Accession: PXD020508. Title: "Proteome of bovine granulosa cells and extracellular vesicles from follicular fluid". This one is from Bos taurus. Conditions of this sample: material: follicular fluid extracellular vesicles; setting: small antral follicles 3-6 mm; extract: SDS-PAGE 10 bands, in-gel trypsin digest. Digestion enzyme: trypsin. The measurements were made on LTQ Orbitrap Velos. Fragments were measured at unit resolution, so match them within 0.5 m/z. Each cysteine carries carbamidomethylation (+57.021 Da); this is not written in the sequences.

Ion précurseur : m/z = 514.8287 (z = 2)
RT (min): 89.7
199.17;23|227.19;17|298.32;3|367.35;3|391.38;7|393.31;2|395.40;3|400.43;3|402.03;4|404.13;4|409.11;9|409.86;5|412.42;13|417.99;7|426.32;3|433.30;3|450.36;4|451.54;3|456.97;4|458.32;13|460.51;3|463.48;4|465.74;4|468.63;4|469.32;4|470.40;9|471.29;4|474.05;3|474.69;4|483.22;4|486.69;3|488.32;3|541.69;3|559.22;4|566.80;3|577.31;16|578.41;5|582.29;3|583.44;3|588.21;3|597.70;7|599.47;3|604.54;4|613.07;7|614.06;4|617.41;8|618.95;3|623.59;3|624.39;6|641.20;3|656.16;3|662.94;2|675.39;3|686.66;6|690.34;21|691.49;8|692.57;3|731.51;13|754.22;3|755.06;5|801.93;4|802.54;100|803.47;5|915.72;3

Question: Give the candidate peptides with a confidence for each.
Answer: ILPKFSVPK
P(correct): 0.98

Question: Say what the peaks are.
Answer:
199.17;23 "a2"|227.19;17 "b2"|298.32;3 "?"|367.35;3 "?"|391.38;7 "?"|393.31;2 "?"|395.40;3 "?"|400.43;3 "?"|402.03;4 "?"|404.13;4 "?"|409.11;9 "?"|409.86;5 "?"|412.42;13 "y4-H2O"|417.99;7 "?"|426.32;3 "?"|433.30;3 "?"|450.36;4 "?"|451.54;3 "?"|456.97;4 "?"|458.32;13 "y8++"|460.51;3 "?"|463.48;4 "?"|465.74;4 "?"|468.63;4 "?"|469.32;4 "?"|470.40;9 "?"|471.29;4 "?"|474.05;3 "?"|474.69;4 "?"|483.22;4 "?"|486.69;3 "?"|488.32;3 "?"|541.69;3 "?"|559.22;4 "?"|566.80;3 "?"|577.31;16 "y5"|578.41;5 "y5 M+1"|582.29;3 "?"|583.44;3 "?"|588.21;3 "?"|597.70;7 "?"|599.47;3 "b5"|604.54;4 "?"|613.07;7 "?"|614.06;4 "?"|617.41;8 "?"|618.95;3 "?"|623.59;3 "?"|624.39;6 "?"|641.20;3 "?"|656.16;3 "?"|662.94;2 "?"|675.39;3 "?"|686.66;6 "?"|690.34;21 "?"|691.49;8 "?"|692.57;3 "?"|731.51;13 "?"|754.22;3 "?"|755.06;5 "?"|801.93;4 "?"|802.54;100 "y7"|803.47;5 "y7 M+1"|915.72;3 "y8"

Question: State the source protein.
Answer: Fibrous sheath interacting protein 2 (FSIP2, F1MB15), residues 2021 to 2029.

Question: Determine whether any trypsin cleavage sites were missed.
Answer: Yes; the enzyme missed 1, after K4.

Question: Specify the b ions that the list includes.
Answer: b2 and b5.

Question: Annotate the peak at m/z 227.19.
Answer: The annotation at m/z 227.19 is b2, which stands for the first 2 residues (IL), charge 1+.